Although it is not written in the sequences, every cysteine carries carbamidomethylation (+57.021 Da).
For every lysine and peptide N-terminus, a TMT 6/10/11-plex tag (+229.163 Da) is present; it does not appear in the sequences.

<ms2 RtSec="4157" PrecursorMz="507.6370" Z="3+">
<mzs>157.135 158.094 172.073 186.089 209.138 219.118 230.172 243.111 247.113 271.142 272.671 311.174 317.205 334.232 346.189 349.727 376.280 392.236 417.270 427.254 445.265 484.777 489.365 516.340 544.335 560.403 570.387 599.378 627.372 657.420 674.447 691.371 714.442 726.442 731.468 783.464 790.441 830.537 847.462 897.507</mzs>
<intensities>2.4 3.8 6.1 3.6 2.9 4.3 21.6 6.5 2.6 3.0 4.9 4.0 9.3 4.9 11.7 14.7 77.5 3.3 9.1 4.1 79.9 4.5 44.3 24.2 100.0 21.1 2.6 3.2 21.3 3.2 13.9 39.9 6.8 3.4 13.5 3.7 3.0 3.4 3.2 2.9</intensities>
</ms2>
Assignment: SQVM(ox)VGNAIK
Confidence in the match: 0.99
Elemental formula: C60[13C]8H119N15[15N]2O19S
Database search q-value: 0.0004
Neutral mass: 1519.889 Da
Matched peaks: 158.09 (internal NA-CO), 172.07 (internal GN), 186.09 (internal NA), 219.12 (internal VM(ox)-CO), 230.17 (tag ion), 243.11 (internal GNA), 247.11 (internal VM(ox)), 271.14 (internal VGN), 317.21 (b1), 376.28 (y1), 417.27 (a2), 427.25 (b2-H2O), 445.27 (b2), 489.37 (y2), 516.34 (a3), 544.34 (b3), 560.40 (y3), 627.37 (b4-CH4SO), 657.42 (y4-NH3), 674.45 (y4), 691.37 (b4), 714.44 (y5-NH3), 726.44 (b5-CH4SO), 731.47 (y5), 783.46 (b6-CH4SO), 790.44 (b5), 830.54 (y6), 847.46 (b6), 897.51 (b7-CH4SO)

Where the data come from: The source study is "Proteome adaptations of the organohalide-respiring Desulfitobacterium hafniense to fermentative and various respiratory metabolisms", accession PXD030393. Taxonomy: Desulfitobacterium hafniense DCB-2. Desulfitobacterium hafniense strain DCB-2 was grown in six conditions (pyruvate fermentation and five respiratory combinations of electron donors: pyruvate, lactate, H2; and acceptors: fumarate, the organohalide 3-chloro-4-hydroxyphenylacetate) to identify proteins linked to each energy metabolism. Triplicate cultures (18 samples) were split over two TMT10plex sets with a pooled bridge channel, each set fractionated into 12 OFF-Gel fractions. The sample was digested using trypsin. The spectra come from Orbitrap Fusion Lumos, and fragmentation was by HCD.